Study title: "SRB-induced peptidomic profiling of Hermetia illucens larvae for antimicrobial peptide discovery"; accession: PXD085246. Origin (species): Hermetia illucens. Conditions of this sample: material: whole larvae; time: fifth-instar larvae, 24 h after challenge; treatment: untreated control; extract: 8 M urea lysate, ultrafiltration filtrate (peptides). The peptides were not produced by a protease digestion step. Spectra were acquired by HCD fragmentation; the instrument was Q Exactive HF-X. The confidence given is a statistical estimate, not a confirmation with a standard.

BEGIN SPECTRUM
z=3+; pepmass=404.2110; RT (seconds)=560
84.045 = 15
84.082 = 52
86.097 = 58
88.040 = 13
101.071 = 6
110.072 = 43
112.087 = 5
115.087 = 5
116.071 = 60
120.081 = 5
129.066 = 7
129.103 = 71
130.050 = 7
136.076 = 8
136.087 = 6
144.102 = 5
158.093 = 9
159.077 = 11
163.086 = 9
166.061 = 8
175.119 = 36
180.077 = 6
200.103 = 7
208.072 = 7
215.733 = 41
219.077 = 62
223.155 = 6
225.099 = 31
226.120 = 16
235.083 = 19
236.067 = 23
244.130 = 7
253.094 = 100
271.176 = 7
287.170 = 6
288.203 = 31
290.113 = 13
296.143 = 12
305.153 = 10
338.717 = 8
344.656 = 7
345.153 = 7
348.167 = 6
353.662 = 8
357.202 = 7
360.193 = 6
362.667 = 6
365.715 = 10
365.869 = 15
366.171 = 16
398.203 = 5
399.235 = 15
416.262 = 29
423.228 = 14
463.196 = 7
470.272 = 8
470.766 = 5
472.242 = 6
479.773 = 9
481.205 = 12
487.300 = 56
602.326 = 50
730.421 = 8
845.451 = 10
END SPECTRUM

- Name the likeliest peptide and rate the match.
  DHIDKDAQIR
ID confidence: high, 99%

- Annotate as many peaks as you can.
  y1 (175.119), y2 (288.203), y3 (416.262), y4 (487.300), y5 (602.326), y6 (730.421), y6++ (365.715), y7 (845.451), y7++ (423.228), y8++ (479.773), y9+++ (365.869), b2 (253.094), b4 (481.205), b5++ (305.153), b6++ (362.667), y1-NH3 (158.093), y2-NH3 (271.176), y3-NH3 (399.235), y4-NH3 (470.272), y6-NH3++ (357.202), y8-H2O++ (470.766), b2-H2O (235.083), b3-H2O (348.167), b4-H2O (463.196), b6-H2O++ (353.662), a1 (88.040), a2 (225.099), int(AQ) (200.103), int(DK) (244.130), int(IDKD) (472.242), imm(Q-NH3) (84.045), imm(K-NH3) (84.082), imm(L/I) (86.097), imm(Q) (101.071), imm(H) (110.072), imm(R-NH3) (112.087)